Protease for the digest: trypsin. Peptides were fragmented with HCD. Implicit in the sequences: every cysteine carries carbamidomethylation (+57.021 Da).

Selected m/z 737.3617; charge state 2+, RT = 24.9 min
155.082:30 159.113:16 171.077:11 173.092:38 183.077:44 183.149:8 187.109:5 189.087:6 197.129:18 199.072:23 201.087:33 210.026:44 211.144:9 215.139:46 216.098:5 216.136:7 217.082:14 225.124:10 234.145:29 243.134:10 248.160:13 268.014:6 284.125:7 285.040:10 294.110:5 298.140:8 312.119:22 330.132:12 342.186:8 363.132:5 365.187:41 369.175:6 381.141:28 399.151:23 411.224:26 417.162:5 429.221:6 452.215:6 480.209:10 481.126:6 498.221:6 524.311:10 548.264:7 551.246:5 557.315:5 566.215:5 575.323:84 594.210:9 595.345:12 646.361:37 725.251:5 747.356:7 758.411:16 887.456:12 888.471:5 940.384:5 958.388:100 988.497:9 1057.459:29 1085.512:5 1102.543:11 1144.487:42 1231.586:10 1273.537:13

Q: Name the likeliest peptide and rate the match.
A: ELENTEYAIYTK
Confidence: 99%

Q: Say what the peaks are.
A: a2 = 215.139, b2-H2O = 225.124, b2 = 243.134, y2 = 248.160, y3 = 411.224, y4 = 524.311, y5 = 595.345, y6 = 758.411, y7 = 887.456, y8 = 988.497, y9-NH3 = 1085.512, y9 = 1102.543, y10 = 1231.586